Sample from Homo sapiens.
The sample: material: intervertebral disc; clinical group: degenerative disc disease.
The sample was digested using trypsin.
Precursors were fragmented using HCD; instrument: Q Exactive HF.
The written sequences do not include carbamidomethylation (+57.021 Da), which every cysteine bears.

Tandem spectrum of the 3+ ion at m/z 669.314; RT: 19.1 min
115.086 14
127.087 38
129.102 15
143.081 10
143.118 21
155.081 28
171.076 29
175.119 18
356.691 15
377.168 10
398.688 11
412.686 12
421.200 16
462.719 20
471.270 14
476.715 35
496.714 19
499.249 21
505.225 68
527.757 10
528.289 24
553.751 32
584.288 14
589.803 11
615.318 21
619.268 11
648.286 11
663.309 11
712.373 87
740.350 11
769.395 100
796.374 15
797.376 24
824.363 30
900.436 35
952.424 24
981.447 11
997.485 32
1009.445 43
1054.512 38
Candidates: {"QGD[-18.0106]RGEAGAQGPMGPSGPAGAR": "leaning", "QGDRGE[-18.0106]AGAQGPMGPSGPAGAR": "doubtful"}
Neutral mass: 2004.920 Da
Fragment matches for the leading candidate: {"127.087": "internal GP-CO", "155.081": "internal GP", "175.119": "y1", "356.691": "y8++", "377.168": "b8++", "412.686": "b9++", "471.270": "y5", "476.715": "b10++", "496.714": "b11-NH3++", "499.249": "y11++", "505.225": "b11++", "527.757": "y12++", "528.289": "y6", "553.751": "b12++", "615.318": "y7", "619.268": "b13++", "663.309": "precursor-H2O+++", "712.373": "y8", "769.395": "y9", "796.374": "a9", "824.363": "b9", "900.436": "y10", "952.424": "b10", "981.447": "a11", "997.485": "y11", "1009.445": "b11", "1054.512": "y12"}